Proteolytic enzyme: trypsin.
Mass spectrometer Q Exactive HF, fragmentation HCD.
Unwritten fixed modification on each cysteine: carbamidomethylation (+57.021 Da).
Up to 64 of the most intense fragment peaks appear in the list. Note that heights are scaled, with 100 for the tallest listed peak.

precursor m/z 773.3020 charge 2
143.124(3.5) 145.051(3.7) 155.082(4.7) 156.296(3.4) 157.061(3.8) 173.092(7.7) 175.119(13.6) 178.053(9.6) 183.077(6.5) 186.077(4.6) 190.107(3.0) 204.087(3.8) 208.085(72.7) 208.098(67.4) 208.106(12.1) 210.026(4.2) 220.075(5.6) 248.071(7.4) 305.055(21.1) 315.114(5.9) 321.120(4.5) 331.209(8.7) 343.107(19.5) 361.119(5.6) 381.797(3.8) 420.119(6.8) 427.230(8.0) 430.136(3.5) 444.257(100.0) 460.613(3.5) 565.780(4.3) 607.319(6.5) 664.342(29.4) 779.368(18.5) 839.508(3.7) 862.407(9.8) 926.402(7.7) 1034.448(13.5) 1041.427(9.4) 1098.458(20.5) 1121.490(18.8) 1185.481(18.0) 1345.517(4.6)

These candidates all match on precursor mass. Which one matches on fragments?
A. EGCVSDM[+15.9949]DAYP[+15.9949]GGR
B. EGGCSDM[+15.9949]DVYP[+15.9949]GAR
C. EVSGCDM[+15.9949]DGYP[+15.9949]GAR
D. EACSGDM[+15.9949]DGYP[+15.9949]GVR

Answer: D (EACSGDM[+15.9949]DGYP[+15.9949]GVR).

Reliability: 0.90
Fragment annotation: 175.119 [y1] | 331.209 [y3] | 444.257 [y4] | 607.319 [y5] | 664.342 [y6] | 779.368 [y7] | 926.402 [y8] | 1041.427 [y9] | 1098.458 [y10] | 1185.481 [y11] | 1345.517 [y12] | 361.119 [b3] | 427.230 [y4-NH3] | 862.407 [y8-CH4SO] | 1034.448 [y10-CH4SO] | 1121.490 [y11-CH4SO] | 183.077 [b2-H2O] | 343.107 [b3-H2O] | 430.136 [b4-H2O] | 173.092 [a2] | 220.075 [int CS-CO] | 248.071 [int CS] | 420.119 [int CSGD]